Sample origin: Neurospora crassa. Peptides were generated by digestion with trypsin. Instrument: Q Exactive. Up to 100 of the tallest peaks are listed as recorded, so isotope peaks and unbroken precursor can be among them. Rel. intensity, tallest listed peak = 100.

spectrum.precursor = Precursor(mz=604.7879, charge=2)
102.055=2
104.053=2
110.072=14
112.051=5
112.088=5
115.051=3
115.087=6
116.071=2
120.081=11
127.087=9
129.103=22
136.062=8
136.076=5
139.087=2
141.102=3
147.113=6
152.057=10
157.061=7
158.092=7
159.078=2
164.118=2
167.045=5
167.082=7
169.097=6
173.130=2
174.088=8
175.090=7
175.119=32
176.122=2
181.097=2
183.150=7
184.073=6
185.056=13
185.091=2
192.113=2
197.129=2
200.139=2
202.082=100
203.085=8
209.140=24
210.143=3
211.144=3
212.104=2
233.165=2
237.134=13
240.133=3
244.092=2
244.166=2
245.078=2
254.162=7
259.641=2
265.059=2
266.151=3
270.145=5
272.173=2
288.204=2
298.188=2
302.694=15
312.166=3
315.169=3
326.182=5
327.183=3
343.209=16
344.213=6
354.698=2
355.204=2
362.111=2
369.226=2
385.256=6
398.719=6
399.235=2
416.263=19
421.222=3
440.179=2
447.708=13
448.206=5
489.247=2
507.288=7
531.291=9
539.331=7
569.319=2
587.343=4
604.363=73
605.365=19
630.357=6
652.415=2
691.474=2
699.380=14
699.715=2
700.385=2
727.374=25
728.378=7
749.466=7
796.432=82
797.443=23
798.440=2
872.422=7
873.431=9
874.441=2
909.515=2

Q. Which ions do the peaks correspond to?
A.
ion	m/z
immonium R-NH3	112.09
y1-NH3+	158.09
a2+	174.09
y1+	175.12
y1+ isotope	176.12
int LP-CO	183.15
b2-H2O+	184.07
b2-NH3+	185.06
b2+	202.08
b2+ isotope	203.09
int LP	211.14
int DQ	244.09
int PS[Phospho]	265.06
y2+	288.20
b3+	315.17
y7-H3PO4++	398.72
y3-NH3+	399.24
y3+	416.26
y7++	447.71
y7++ isotope	448.21
y4+	531.29
y5+	630.36
y6-H3PO4+	699.38
y6-H3PO4+ isotope	700.39
y7-H3PO4+	796.43
y8-H3PO4+	909.52

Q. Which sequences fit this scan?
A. SNLPS[Phospho]VDQLR (0.99)

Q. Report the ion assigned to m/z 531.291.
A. It is y4+ at m/z 531.291: the last 4 residues (DQLR), charge 1+.